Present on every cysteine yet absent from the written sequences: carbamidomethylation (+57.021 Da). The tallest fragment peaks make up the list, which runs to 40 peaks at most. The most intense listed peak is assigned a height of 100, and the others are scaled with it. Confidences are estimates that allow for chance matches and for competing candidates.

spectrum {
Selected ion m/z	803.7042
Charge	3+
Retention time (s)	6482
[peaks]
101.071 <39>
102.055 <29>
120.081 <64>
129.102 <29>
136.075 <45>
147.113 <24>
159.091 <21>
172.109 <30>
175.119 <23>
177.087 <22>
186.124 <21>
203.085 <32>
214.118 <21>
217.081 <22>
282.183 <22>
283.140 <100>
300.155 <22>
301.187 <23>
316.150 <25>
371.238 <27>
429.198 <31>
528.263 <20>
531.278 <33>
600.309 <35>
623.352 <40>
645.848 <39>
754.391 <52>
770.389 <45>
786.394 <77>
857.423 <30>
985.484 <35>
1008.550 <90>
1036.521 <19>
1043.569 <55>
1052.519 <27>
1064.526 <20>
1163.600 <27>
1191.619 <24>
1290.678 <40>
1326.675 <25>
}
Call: ADIEVFQNM[+15.9949]TGTTGAAWNDPVR
Probability correct: 90%
Modified residues: oxidation on M9; Precursor mass error: -6.6 ppm; Matched intensity: 34%; Backbone bonds with an ion: 9 of 21; Order taken from the database: A1-I3, F6-T13, G14-A15, N18-D19, P20-V21
Assignments:
imm. Q 101.071
imm. E 102.055
imm. F 120.081
imm. W 159.091
y1 175.119
y3++ 186.124
b3 300.155
y3 371.238
b4 429.198
b5 528.263
y5 600.309
y6 786.394
y7 857.423
y9 985.484

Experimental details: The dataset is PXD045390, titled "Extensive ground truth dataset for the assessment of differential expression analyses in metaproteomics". Digestion was done with trypsin. Instrument used: Orbitrap Exploris 480. Fragmentation used: HCD.